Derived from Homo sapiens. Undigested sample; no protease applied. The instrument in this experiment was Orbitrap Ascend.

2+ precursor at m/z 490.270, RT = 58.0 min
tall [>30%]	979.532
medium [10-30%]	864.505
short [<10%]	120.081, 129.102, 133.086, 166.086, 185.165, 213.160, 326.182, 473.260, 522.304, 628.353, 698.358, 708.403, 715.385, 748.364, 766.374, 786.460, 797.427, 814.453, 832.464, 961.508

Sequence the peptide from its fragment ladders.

Converting the precursor at m/z 490.270 (2+) to neutral mass gives 978.525 Da.

y series | from C-terminus | start H2O + H+ (19.018):
y1 166.086: +147.068 = F
y? 708.403: +542.317 = a gap that this step does not resolve
y? 864.505: +156.102 = R
From the final y ion to the full peptide (MH+): 115.03 = D

b ladder, starting at 1.007 for a proton, read from the N-terminus:
b? 628.353: +627.346 = a gap that this step does not resolve
b? 715.385: +87.032 = S
b? 814.453: +99.068 = V
From the end of the b ladder to the whole peptide (MH+, less water): 147.07 = F

Between the cleavages of b 628.353 and y 708.403, by the precursor mass: 356.22 = a gap that this step does not resolve

Partial sequence: DR[gap 356.22]SVF.

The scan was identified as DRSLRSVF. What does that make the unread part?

SLR weighs 356.217, for the gap of 356.22.
Peptide mass: 978.525 Da (calculated).

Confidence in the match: 0.99
Ion assignments:
| m/z | ion |
|---|---|
| 166.09 | y1 |
| 708.40 | y6 |
| 864.51 | y7 |
| 628.35 | b5 |
| 715.39 | b6 |
| 814.45 | b7 |
| 698.36 | b6-17 |
| 797.43 | b7-17 |
| 786.46 | a7 |
| 979.53 | precursor |
| 120.08 | immonium F |